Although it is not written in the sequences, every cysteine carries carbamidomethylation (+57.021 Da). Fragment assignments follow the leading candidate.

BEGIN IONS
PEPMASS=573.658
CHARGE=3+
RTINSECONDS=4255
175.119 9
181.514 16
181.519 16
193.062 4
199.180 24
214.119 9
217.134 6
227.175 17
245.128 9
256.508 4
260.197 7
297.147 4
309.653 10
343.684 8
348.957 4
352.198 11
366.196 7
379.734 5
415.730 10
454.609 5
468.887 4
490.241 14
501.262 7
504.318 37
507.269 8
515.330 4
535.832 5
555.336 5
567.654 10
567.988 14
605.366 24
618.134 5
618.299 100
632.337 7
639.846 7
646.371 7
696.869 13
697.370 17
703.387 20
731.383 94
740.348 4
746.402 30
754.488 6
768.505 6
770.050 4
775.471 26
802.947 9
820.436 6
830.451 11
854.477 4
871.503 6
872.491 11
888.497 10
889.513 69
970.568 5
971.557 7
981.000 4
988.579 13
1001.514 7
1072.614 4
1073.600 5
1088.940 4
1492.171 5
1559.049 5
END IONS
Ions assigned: 260.197 y(2)+ +LK | 504.318 y(4)+ +PF | 605.366 y(5)+ +T | 775.471 y(7)+ +GL | 889.513 y(8)+ +N | 988.579 y(9)+ +V | 490.241 b(4)+ | 618.299 b(5)+ +Q | 309.653 b(5)++ | 731.383 b(6)+ +I | 366.196 b(6)++ | 830.451 b(7)+ +V | 415.730 b(7)++ | 1001.514 b(9)+ +NG | 501.262 b(9)++ | 871.503 y(8)-H2O+ | 872.491 y(8)-NH3+ | 970.568 y(9)-H2O+ | 971.557 y(9)-NH3+ | 703.387 a(6)+ | 567.654 precursor-H2O+++ | 214.119 int VN | 217.134 int PF-CO | 245.128 int PF | 567.988 precursor-H2O+++ isotope
Top candidate: ARFDQIVNGLTPFLK
Estimated probability: 0.99
Chemical formula: C80H127N21O21; Calculated monoisotopic mass: 1717.9515 Da; Intensity explained: 63%; Bond coverage: 9 of 14; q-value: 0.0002; Observed mass: 1717.952 Da; Order not shown by the fragments: A1-D4, P12-F13, L14-K15

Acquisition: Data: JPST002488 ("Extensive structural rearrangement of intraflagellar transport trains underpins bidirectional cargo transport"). The sample material stems from Chlamydomonas reinhardtii. Experimental condition: strain: CC-4422 (dhc1b-3, mt+); genotype: dhc1b-3 temperature-sensitive dynein-2 heavy chain mutant; material: cilia; treatment: 34 °C for 10 hours, in situ DSSO cross-linking; medium: Tris-acetate-phosphate (TAP); extract: DSSO cross-linked peptides, size exclusion chromatography fraction; fraction: SEC C4. The sample was digested using trypsin. What were the spectra measured on? Orbitrap Eclipse.